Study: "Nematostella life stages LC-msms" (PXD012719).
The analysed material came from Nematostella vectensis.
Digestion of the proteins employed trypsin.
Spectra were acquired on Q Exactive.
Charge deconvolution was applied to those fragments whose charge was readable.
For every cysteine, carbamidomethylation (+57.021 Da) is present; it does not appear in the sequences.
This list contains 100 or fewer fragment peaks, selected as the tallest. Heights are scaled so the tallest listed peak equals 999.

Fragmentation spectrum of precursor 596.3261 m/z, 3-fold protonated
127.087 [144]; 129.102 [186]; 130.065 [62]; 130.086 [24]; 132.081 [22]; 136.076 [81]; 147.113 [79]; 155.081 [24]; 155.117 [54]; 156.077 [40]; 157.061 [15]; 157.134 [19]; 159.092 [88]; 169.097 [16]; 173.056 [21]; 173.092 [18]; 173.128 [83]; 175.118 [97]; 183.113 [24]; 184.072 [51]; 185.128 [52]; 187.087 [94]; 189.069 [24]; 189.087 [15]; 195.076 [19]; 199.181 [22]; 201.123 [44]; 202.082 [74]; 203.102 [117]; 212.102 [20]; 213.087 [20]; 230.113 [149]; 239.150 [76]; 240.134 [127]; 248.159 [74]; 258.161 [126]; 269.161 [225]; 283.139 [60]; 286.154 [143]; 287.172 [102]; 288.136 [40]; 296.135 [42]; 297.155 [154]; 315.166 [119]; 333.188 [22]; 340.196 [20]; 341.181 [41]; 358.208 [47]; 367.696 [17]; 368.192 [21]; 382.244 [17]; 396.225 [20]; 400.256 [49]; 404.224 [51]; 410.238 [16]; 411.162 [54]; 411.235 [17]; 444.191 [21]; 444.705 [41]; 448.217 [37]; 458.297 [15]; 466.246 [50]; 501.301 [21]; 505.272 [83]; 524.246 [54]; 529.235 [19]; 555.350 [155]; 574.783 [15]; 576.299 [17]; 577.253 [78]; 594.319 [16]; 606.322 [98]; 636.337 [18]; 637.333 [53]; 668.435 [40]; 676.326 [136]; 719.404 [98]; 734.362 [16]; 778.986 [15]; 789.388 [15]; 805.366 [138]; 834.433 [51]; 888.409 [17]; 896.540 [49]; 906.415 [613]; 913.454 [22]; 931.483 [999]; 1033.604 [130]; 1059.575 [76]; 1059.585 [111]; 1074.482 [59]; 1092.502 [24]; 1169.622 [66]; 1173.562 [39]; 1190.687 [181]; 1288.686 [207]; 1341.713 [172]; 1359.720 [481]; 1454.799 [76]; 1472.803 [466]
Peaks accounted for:
mz,ion
155.081,AT-H2O internal
157.134,IA-CO internal
173.092,AT internal
173.128,SI-CO internal
175.118,y1
183.113,SI-H2O internal
184.072,b3-H2O
185.128,IA internal
201.123,SI internal
202.082,b3
203.102,TT internal
212.102,TQ-H2O internal
213.087,PD internal
230.113,TQ internal
287.172,a4
297.155,b4-H2O
315.166,b4
333.188,y3
340.196,TQK-H2O internal
341.181,KPD internal
358.208,TQK internal
404.224,y4
410.238,b5-H2O
466.246,y9++
505.272,y5
594.319,y11++
606.322,y6
636.337,y12-NH3++
719.404,y7
834.433,y8
931.483,y9
1059.575,y10
1169.622,y11-H2O
1288.686,y12
1341.713,y13-H2O
1359.720,y13
1472.803,y14
Top hit: GGSIIATQKPDITTAASR
Chance of being right: 0.99
Molecular formula: C75H131N23O27 | Theoretical neutral mass: 1785.9585 Da | Explained intensity: 50% | Backbone bonds with an ion: 14 of 17 | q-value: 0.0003 | Stretches of unproven order: G1-S3, A16-S17